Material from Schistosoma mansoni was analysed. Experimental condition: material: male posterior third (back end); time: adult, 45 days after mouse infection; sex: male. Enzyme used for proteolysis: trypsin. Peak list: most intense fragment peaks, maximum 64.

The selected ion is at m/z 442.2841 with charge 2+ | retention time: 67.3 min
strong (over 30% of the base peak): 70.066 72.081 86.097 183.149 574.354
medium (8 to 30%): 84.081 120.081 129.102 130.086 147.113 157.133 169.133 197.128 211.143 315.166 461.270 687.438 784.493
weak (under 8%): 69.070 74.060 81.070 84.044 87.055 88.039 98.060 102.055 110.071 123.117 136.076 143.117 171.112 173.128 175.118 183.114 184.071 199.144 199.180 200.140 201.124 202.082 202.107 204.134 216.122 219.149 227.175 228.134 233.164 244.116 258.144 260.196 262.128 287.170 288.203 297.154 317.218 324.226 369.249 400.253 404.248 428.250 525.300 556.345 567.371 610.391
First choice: VPIIGSGLK (very high, 99%)
Precursor mass error: -0.2 ppm
Matched intensity: 82%
Cleavages seen: 8 of 8
From protein: Reticulon-like protein (A0A3Q0KD50)
Position in protein: 201-209
Organism: Schistosoma mansoni
Precursor neutral mass: 882.554 Da
Order not fixed by the main ion series: none
Peak identities:
70.07,imm P
72.08,imm V
84.08,imm K-NH3
86.10,imm L/I
129.10,y1-H2O
130.09,y1-NH3
143.12,IG-CO internal
147.11,y1
169.13,a2
171.11,IG internal
183.15,PI-CO internal
184.07,GSG-H2O internal
197.13,b2
199.18,II-CO internal
202.08,GSG internal
211.14,PI internal
227.18,II internal
258.14,IGS internal
260.20,y2
315.17,IGSG internal
317.22,y3
324.23,PII internal
404.25,y4
461.27,y5
525.30,PIIGSG internal
556.35,y6-H2O
574.35,y6
687.44,y7
784.49,y8